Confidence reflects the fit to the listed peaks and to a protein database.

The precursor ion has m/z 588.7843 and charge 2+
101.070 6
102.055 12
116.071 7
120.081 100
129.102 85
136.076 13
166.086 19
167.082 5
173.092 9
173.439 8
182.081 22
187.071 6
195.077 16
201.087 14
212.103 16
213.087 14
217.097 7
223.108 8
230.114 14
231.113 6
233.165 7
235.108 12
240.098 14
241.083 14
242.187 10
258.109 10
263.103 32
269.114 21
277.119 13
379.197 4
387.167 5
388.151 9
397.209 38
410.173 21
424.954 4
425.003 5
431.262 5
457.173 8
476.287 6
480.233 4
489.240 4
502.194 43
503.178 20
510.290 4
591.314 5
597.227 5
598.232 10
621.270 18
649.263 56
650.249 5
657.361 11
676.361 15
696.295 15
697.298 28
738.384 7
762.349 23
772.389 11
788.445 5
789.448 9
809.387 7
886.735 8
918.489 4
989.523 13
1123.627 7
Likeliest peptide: QEFDFIKSY (0.99)
Chemical formula: C56H77N11O17; Cleavages seen: 7 of 8; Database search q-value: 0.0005; Protein match: Transcription factor E2F8 (E2F8, A0AVK6); Residues: 216-224; Species: Homo sapiens; Precursor neutral mass: 1175.554 Da; Stretches of unproven order: Q1-E2
Peak assignments: 101.070 -> a1+, 102.055 -> E immonium, 120.081 -> F immonium, 136.076 -> Y immonium, 182.081 -> y1+, 230.114 -> a2+, 235.108 -> internal FD-CO, 240.098 -> b2-H2O+, 241.083 -> b2-NH3+, 242.187 -> internal IK, 258.109 -> b2+, 263.103 -> internal FD, 269.114 -> y2+, 277.119 -> internal EF, 379.197 -> y3-H2O+, 387.167 -> b3-H2O+, 388.151 -> b3-NH3+, 397.209 -> y3+, 410.173 -> internal FDF, 476.287 -> internal FIKS, 489.240 -> b8-H2O++, 502.194 -> b4-H2O+, 503.178 -> b4-NH3+, 510.290 -> y4+, 649.263 -> b5-H2O+, 650.249 -> b5-NH3+, 657.361 -> y5+, 762.349 -> b6-H2O+, 772.389 -> y6+

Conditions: The sample was sourced from Homo sapiens. No protease was added before measurement. The mass spectrometer used for acquisition was Orbitrap Fusion.